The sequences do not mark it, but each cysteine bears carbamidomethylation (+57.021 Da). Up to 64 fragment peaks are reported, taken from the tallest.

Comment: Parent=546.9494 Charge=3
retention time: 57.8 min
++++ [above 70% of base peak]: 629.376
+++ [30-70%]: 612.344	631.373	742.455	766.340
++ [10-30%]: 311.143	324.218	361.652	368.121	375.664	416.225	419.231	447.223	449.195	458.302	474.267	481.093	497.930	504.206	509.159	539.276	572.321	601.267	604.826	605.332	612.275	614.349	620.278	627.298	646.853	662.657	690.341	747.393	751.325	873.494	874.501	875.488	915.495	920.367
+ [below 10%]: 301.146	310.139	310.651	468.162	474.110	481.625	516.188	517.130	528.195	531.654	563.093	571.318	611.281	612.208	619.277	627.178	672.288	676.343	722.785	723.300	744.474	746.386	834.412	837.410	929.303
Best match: FPEGPTHMLPLLMR, 90%
Calculated monoisotopic mass: 1637.8422 Da; Precursor error: -9.6 ppm; Bond coverage: 5 of 13; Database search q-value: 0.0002; Termini: one end was not made by the enzyme; Stretches of unproven order: P2-G4, P5-H7, P10-R14
Interpreted peaks:
mz,ion
449.195,b_8++
604.826,y_10++
605.332,y_10++ 13C
611.281,b_6-H2O
612.344,y_5-NH3
619.277,int PEGPTH
629.376,y_5
742.455,y_6
746.386,y_13++
766.340,b_7
873.494,y_7

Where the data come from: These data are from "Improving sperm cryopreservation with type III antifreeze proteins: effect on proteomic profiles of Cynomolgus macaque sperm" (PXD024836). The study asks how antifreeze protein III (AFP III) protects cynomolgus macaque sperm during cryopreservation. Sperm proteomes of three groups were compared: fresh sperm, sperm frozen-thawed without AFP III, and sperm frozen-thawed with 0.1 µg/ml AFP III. Sample details: organism: Macaca fascicularis; material: sperm. Digestion of the proteins employed trypsin. Instrument | timsTOF Pro.